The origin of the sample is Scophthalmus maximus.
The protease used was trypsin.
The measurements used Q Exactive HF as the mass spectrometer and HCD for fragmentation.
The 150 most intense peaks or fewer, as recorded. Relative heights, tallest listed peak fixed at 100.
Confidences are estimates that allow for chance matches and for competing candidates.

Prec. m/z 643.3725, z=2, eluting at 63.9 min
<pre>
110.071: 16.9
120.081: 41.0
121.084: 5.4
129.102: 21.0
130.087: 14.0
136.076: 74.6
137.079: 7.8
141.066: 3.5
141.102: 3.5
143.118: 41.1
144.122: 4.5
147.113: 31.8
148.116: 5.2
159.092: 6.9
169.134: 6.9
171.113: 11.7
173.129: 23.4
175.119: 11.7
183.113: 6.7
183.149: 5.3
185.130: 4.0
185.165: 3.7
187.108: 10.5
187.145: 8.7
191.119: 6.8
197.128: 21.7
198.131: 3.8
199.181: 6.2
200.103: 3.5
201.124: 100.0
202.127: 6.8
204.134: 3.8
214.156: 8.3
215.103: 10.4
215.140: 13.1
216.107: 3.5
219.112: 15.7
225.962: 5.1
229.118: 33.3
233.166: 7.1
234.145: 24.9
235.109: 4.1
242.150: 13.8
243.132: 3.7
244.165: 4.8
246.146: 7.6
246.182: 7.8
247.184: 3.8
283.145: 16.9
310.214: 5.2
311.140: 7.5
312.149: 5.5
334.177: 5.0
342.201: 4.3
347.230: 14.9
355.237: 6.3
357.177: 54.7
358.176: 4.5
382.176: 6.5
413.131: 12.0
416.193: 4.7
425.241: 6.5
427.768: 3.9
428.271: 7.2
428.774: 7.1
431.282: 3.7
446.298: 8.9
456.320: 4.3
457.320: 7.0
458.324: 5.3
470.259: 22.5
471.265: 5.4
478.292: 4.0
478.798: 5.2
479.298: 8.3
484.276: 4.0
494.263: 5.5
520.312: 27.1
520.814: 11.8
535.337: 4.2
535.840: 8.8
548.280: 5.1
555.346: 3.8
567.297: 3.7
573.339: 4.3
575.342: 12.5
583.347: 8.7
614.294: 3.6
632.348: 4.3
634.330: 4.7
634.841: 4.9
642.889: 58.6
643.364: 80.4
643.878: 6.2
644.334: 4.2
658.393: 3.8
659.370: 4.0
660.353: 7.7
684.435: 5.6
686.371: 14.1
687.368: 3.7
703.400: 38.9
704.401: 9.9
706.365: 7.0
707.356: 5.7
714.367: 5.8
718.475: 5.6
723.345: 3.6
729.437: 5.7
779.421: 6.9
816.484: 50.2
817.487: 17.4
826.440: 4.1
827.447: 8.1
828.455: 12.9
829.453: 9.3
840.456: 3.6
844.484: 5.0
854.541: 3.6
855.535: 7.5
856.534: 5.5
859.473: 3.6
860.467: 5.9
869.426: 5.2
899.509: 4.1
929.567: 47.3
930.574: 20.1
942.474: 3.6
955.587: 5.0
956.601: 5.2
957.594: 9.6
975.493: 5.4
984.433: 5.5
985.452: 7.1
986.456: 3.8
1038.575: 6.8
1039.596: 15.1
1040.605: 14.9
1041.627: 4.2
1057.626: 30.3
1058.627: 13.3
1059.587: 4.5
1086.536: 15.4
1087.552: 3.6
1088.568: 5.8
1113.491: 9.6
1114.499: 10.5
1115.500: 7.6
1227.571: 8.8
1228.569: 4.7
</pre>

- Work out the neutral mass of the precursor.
  1284.730 Da [(m/z − 1.00728) × 2].

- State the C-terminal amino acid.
  Residue: lysine (K).

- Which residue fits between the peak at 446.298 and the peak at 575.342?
  For a gap of 129.044, the match is glutamate (E), with residue mass 129.043.

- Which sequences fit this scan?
  DIQLLQEVISK [0.99]

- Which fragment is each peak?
  147.11 → y1
234.15 → y2
347.23 → y3
446.30 → y4
575.34 → y5
703.40 → y6
816.48 → y7
929.57 → y8
1057.63 → y9
229.12 → b2
357.18 → b3
470.26 → b4
583.35 → b5
840.46 → b7
129.10 → y1-H2O
130.09 → y1-NH3
686.37 → y6-NH3
520.31 → y9-H2O++
201.12 → a2
214.16 → int(IQ-CO)
242.15 → int(IQ)
342.20 → int(EVI)
355.24 → int(IQL)
484.28 → int(LLQE)
148.12 → y1 M+1
202.13 → a2 M+1
358.18 → b3 M+1
471.27 → b4 M+1
520.81 → y9-H2O++ M+1
687.37 → y6-NH3 M+1
704.40 → y6 M+1
817.49 → y7 M+1
930.57 → y8 M+1
1058.63 → y9 M+1